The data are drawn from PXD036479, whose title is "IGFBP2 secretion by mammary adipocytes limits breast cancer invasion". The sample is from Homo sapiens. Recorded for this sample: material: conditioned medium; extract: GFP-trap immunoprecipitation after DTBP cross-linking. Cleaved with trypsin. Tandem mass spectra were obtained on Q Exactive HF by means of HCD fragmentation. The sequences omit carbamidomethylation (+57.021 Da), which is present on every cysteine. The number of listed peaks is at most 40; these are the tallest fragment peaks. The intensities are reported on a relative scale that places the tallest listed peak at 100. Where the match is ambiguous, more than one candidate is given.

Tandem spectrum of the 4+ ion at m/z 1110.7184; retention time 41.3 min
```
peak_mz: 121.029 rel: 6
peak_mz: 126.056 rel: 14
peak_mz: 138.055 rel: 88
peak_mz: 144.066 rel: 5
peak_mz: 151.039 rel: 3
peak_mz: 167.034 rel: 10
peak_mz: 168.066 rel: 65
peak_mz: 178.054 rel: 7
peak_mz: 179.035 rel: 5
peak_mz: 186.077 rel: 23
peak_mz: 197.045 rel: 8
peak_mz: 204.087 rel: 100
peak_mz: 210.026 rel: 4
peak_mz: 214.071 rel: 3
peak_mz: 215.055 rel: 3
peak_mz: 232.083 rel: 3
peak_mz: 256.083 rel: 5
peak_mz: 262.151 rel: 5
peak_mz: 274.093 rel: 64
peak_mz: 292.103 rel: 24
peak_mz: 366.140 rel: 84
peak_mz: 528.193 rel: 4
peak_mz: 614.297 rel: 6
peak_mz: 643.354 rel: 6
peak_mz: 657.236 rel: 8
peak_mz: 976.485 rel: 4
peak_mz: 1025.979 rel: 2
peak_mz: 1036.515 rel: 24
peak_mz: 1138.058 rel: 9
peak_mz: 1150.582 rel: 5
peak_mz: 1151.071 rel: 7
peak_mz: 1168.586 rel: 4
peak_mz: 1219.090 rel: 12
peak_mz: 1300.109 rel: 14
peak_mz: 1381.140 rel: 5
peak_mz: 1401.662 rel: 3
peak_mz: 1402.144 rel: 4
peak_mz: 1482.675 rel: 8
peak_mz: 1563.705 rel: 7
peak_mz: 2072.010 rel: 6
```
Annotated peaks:
ox HexNAc 204.087
ox HexNAc fragment 138.055
ox HexHexNAc 366.140
ox HexNAc-2H2O 168.066
ox NeuAc-H2O 274.093
Y1²⁺ 1036.515
ox NeuAc 292.103
ox HexNAc-H2O 186.077
Y4²⁺ 1300.109
Y3²⁺ 1219.090
Y2²⁺ 1138.058
ox HexHexNAcNeuAc 657.236
Y1 2072.010
b5 614.297
y2 262.151
ox HexNAc fragment 144.066
b10-H2O 1150.582
Y5²⁺ 1381.140
b10 1168.586
ox Hex2HexNAc 528.193
Rank 1: KLCPDCPLLAPLN[Glycan:HexNAc5Hex6NeuAc2]DSR with an M+1 precursor
Confidence in the match: 90%
PTMs: an N-glycan of composition HexNAc5Hex6NeuAc2 on N13
Chemical formula: C177H292N30O96S2
Bonds covered: 3 of 15
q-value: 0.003
Protein: Alpha-2-HS-glycoprotein (AHSG, P12763)
Residues: 144-159
Organism: Bos taurus
Neutral mass: 4438.844 Da (M+1 peak)
Order taken from the database: K1-D5, C6-A10, P11-D14, S15-R16